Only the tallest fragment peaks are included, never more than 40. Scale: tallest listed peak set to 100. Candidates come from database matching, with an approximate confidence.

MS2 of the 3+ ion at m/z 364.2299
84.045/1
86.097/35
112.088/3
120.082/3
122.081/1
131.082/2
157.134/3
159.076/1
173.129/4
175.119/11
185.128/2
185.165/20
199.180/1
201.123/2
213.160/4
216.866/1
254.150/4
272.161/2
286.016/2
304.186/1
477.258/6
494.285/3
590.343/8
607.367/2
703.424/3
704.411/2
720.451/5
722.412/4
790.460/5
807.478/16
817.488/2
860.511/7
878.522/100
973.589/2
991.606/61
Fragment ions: 175.119 -> y1 +R, 494.285 -> y3 +YR, 607.367 -> y4 +I, 304.186 -> y4^2, 720.451 -> y5 +L, 807.478 -> y6 +S, 878.522 -> y7 +A, 991.606 -> y8 +L, 213.160 -> b2 +VL, 477.258 -> y3-NH3, 590.343 -> y4-NH3, 703.424 -> y5-NH3, 790.460 -> y6-NH3, 860.511 -> y7-H2O, 973.589 -> y8-H2O, 185.165 -> a2, 131.082 -> int. AS-CO, 157.134 -> int. LA-CO, 159.076 -> int. AS, 173.129 -> int. SL-CO, 185.128 -> int. LA, 201.123 -> int. SL, 254.150 -> int. LAS-H2O, 272.161 -> int. LAS, 86.097 -> imm. L/I, 112.088 -> imm. R-NH3
ID: VLASLIYRR
Estimated confidence: 99%
Close rivals: n/a
Formula: C50H87N15O12
Error: +1.8 ppm
Source protein: Melanocyte protein PMEL (PMEL, P40967)
Protein positions: 610-618
Taxon: Homo sapiens
Order taken from the database: Y7-R8

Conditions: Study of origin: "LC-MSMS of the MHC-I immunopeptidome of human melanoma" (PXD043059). The sample material stems from Homo sapiens. Tissue or cell lysis in CHAPS buffer, MHC I immunoprecipitation with W6/32 antibody beads, acid elution, C18 stage-tip peptide isolation; nanoLC-MS/MS on Orbitrap (Q Exactive HF / HF-X), positive mode, data-dependent acquisition. Sample details: extract: MHC class I immunoprecipitated peptides. Proteolytic digestion was not part of the sample preparation.